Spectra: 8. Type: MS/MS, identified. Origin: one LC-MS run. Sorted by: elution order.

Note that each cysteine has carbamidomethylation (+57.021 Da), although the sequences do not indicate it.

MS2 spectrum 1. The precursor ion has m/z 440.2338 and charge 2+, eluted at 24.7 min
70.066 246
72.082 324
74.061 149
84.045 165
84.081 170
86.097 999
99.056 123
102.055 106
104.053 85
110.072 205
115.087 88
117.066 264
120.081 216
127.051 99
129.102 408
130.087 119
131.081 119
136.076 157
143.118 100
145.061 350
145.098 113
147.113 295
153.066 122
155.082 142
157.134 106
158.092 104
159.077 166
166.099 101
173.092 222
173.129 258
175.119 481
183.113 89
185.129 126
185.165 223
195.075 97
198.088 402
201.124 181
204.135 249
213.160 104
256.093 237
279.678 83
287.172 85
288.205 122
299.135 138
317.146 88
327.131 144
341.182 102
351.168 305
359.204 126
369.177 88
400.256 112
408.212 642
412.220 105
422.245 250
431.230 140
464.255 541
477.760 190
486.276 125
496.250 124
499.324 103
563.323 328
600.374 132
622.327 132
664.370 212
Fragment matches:
  147.11 y1 +K
  204.14 y2 +G
  351.17 y3 +M(ox)
  464.26 y4 +L
  563.32 y5 +V
  664.37 y6 +T
  145.06 b2 +GS
  317.15 b4 +AT
  129.10 y1-H2O
  130.09 y1-NH3
  287.17 y3-CH4SO
  400.26 y4-CH4SO
  499.32 y5-CH4SO
  600.37 y6-CH4SO
  359.20 y7-H2O++
  127.05 b2-H2O
  198.09 b3-H2O
  299.14 b4-H2O
  117.07 a2
  431.23 p-H2O++
  72.08 immonium V
  74.06 immonium T
  84.08 immonium K-NH3
  86.10 immonium L/I
  104.05 immonium M
Proposed peptides: {"GSATVLM(ox)GK": 0.99}

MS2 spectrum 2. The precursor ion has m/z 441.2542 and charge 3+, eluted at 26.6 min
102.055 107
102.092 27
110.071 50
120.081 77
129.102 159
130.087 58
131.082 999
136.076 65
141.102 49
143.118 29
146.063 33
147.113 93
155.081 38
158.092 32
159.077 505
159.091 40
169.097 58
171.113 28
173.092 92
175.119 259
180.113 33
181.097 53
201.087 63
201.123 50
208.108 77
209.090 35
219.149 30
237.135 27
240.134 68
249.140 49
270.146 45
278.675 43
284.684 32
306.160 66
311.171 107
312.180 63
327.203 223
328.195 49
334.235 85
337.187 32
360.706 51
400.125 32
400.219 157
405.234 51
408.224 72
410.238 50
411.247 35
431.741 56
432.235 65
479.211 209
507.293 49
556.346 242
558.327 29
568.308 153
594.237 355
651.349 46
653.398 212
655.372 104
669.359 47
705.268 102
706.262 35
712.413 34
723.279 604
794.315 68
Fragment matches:
  147.11 y1 +K
  556.35 y6
  278.68 y6++
  653.40 y7 +P
  327.20 y7++
  400.22 b4
  249.14 b5++ +P
  568.31 b6 +A
  669.36 b7 +T
  432.24 b9++ +PP
  129.10 y1-H2O
  130.09 y1-NH3
  240.13 b2-H2O
  311.17 b3-H2O
  651.35 b7-H2O
  270.15 int. PAT
  337.19 int. PPAA
  408.22 int. PPAAA
  410.24 int. PAAAV
  507.29 int. PPAAAV
  102.06 immonium E
Proposed peptides: {"KEAAPATPPAAAVK": 0.99}

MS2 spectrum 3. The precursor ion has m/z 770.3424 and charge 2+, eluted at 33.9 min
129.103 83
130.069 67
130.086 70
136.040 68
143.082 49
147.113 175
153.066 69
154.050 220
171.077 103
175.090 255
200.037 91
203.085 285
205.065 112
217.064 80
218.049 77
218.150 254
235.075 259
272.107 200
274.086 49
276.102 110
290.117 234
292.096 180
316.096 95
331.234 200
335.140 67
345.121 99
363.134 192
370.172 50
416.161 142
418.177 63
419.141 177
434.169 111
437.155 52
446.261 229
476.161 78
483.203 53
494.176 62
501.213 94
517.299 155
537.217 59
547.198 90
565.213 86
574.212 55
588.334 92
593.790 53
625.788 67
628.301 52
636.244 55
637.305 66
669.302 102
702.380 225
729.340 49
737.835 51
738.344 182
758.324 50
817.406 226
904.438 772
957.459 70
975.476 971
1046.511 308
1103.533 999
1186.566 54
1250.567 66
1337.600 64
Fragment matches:
  147.11 y1 +K
  218.15 y2 +A
  331.23 y3 +L
  446.26 y4 +D
  517.30 y5 +A
  588.33 y6 +A
  702.38 y7 +N
  817.41 y8 +D
  904.44 y9 +S
  975.48 y10 +A
  1046.51 y11 +A
  1103.53 y12 +G
  1250.57 y13 +M(ox)
  625.79 y13++
  1337.60 y14 +S
  669.30 y14++
  203.09 b2 +MA
  290.12 b3 +S
  437.16 b4 +M(ox)
  494.18 b5 +G
  565.21 b6 +A
  636.24 b7 +A
  129.10 y1-H2O
  130.09 y1-NH3
  957.46 y10-H2O
  1186.57 y13-CH4SO
  593.79 y13-CH4SO++
  637.31 y14-CH4SO++
  272.11 b3-H2O
  419.14 b4-H2O
  476.16 b5-H2O
  501.21 b6-CH4SO
  547.20 b6-H2O
  175.09 a2
  537.22 a6
  738.34 p-CH4SO++
  143.08 int. AA
  205.07 int. M(ox)G
  217.06 int. SM(ox)-H2O
  235.08 int. SM(ox)
  274.09 int. SM(ox)G-H2O
  276.10 int. M(ox)GA
  292.10 int. SM(ox)G
  363.13 int. ASM(ox)G
Proposed peptides: {"MASM(ox)GAASDNAADLAK": 0.99}

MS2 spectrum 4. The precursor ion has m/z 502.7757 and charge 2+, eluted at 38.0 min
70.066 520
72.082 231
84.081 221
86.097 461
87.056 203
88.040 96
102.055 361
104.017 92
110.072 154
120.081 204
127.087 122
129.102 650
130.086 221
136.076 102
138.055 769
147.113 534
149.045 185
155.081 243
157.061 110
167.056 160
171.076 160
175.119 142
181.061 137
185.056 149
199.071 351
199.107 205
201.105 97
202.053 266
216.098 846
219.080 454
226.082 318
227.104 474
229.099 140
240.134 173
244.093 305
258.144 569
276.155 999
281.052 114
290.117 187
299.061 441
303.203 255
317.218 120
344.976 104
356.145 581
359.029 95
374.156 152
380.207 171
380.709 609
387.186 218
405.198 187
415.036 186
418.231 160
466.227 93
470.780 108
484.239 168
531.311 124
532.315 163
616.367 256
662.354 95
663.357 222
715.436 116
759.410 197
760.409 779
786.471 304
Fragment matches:
  147.11 y1 +K
  317.22 y3 +AV
  616.37 y6 +LAD
  715.44 y7 +V
  786.47 y8 +A
  219.08 b2 +AM(ox)
  290.12 b3 +A
  129.10 y1-H2O
  130.09 y1-NH3
  155.08 b2-CH4SO
  470.78 p-CH4SO++
  72.08 immonium V
  84.08 immonium K-NH3
  86.10 immonium L/I
  88.04 immonium D
Proposed peptides: {"AM(ox)AVLADAVK": 0.99}

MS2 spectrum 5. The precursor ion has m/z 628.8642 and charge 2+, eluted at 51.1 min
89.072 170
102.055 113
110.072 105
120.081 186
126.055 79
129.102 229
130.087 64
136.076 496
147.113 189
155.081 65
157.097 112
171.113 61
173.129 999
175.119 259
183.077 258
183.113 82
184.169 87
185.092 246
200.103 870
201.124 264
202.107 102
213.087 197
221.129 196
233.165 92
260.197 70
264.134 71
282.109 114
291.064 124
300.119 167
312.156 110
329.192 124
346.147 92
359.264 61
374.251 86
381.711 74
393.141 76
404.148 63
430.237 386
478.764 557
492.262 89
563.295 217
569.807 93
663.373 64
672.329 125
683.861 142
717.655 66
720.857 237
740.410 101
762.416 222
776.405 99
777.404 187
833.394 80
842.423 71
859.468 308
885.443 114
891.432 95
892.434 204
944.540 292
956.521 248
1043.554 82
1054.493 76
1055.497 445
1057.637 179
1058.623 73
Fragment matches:
  147.11 y1 +K
  260.20 y2 +L
  359.26 y3 +V
  944.54 y9
  200.10 b2 +AQ
  129.10 y1-H2O
  130.09 y1-NH3
  183.08 b2-NH3
  102.06 immonium E
Proposed peptides: {"AQIGANETIVLK": 0.90}
Looks chimeric with: SIYDNVAYGPR [z=2] - y1 175.12, b2 201.12, y3 329.19, y5 563.30, y7 776.41, y8 891.43, y9 1054.49

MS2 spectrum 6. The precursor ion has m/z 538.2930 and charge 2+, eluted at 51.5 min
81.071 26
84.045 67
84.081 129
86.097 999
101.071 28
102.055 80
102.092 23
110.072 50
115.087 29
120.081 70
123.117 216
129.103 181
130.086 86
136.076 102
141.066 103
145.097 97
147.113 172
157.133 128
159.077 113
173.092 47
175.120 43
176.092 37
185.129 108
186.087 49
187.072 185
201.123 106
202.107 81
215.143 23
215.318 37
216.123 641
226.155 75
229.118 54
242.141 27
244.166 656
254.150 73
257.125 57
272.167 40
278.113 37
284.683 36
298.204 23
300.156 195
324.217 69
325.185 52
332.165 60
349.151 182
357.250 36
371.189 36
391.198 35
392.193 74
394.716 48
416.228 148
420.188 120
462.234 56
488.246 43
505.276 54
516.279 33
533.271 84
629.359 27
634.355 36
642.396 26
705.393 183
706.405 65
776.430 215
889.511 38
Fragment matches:
  147.11 y1 +K
  244.17 y2 +P
  357.25 y3 +I
  634.36 y5 +NY
  705.39 y6 +A
  776.43 y7 +A
  889.51 y8 +L
  187.07 b2 +AD
  300.16 b3 +L
  371.19 b4 +A
  129.10 y1-H2O
  130.09 y1-NH3
  226.16 y2-H2O
  159.08 a2
  157.13 int. LA-CO
  185.13 int. LA
  186.09 int. AN
  201.12 int. DL-CO
  229.12 int. DL
  257.13 int. AAN
  278.11 int. NY
  349.15 int. ANY
  391.20 int. NYI
  420.19 int. AANY
  462.23 int. ANYI
  84.08 immonium K-NH3
  86.10 immonium L/I
  136.08 immonium Y
Proposed peptides: {"ADLAANYIPK": 0.99}

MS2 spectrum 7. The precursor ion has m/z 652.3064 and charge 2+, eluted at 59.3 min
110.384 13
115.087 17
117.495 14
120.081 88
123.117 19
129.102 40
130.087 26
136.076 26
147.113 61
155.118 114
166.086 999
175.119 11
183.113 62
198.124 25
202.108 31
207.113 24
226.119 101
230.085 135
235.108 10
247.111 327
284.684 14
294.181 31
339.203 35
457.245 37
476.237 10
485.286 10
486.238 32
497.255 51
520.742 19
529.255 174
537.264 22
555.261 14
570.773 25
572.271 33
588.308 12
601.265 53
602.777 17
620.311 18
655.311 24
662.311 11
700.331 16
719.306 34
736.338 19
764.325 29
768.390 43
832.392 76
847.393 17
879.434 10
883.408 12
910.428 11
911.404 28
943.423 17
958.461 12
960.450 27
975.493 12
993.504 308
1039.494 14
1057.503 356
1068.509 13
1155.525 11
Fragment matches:
  147.11 y1 +K
  294.18 y2 +F
  457.25 y3 +Y
  572.27 y4 +D
  719.31 y5 +M(ox)
  832.39 y6 +L
  960.45 y7 +Q
  1057.50 y8 +P
  529.26 y8++
  602.78 y9++ +M(ox)
  247.11 b2 +VM(ox)
  129.10 y1-H2O
  130.09 y1-NH3
  655.31 y5-CH4SO
  768.39 y6-CH4SO
  943.42 y7-NH3
  993.50 y8-CH4SO
  1039.49 y8-H2O
  497.26 y8-CH4SO++
  520.74 y8-NH3++
  570.77 y9-CH4SO++
  183.11 b2-CH4SO
  620.31 p-CH4SO++
  339.20 int. PQL
  486.24 int. M(ox)PQL
  601.27 int. PQLM(ox)D
  764.33 int. PQLM(ox)DY
  120.08 immonium F
  136.08 immonium Y
Proposed peptides: {"VM(ox)PQLM(ox)DYFK": 0.99}

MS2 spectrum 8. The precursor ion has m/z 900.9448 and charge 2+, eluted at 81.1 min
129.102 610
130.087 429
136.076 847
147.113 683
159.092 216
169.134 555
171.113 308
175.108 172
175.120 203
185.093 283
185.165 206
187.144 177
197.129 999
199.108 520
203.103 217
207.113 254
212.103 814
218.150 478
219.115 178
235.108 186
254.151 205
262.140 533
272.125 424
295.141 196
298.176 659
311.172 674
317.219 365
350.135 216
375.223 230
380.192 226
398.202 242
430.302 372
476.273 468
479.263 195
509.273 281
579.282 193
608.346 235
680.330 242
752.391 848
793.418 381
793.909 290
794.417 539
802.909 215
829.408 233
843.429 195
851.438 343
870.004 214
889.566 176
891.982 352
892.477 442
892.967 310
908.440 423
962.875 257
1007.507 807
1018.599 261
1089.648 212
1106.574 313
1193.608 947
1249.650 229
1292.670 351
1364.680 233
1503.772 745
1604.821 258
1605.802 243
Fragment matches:
  147.11 y1 +K
  218.15 y2 +A
  317.22 y3 +V
  430.30 y4 +I
  889.57 y8
  1018.60 y9 +E
  1089.65 y10 +A
  1249.65 y11 +C
  1364.68 y12 +D
  203.10 b2 +TT
  129.10 y1-H2O
  130.09 y1-NH3
  185.09 b2-H2O
  272.13 b3-H2O
  175.11 a2
  262.14 a3
  350.14 int. SFD
Proposed peptides: {"TTSFDCAEQFAIIVAK": 0.99}

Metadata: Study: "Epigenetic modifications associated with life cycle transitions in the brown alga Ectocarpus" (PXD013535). Sample species: Ectocarpus siliculosus. Recorded for this sample: strain: Ec32; material: histones from isolated nuclei; extract: acid-extracted histones, SDS-PAGE gel band, protease digest. Proteins were cut into peptides with trypsin. The instrument in this experiment was Q Exactive HF-X; ions were fragmented by HCD.